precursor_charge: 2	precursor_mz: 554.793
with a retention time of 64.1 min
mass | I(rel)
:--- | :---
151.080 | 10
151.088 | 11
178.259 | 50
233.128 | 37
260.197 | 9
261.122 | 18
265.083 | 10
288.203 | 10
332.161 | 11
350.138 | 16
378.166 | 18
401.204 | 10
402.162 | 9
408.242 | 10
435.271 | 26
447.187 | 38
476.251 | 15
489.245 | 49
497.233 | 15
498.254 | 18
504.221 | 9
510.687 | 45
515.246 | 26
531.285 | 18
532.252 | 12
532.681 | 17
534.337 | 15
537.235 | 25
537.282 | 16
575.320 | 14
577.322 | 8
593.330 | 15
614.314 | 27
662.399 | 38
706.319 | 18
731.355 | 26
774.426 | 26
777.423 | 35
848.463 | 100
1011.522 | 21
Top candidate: PYADQVFRI (confident, 99%)
Modifications: none | Elemental formula: C52H77N13O14 | Monoisotopic mass: 1107.5713 Da | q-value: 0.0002 | Protein's organism: Homo sapiens | Measured neutral mass: 1107.571 Da
Matched peaks: y2 (288.20), y3 (435.27), y4 (534.34), y5 (662.40), y6 (777.42), y7 (848.46), y8 (1011.52), b2 (261.12), b3 (332.16), b4 (447.19), b8++ (489.25), a2 (233.13)

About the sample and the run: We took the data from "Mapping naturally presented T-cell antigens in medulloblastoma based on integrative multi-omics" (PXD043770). The biological material was derived from Homo sapiens. Conditions of this sample: material: brain tumor tissue; clinical group: medulloblastoma; extract: HLA class I immunoprecipitation (W6/32). Was there a digestion step? No, the peptides were measured without protease treatment. Run on Orbitrap Fusion Lumos, fragmented with CID.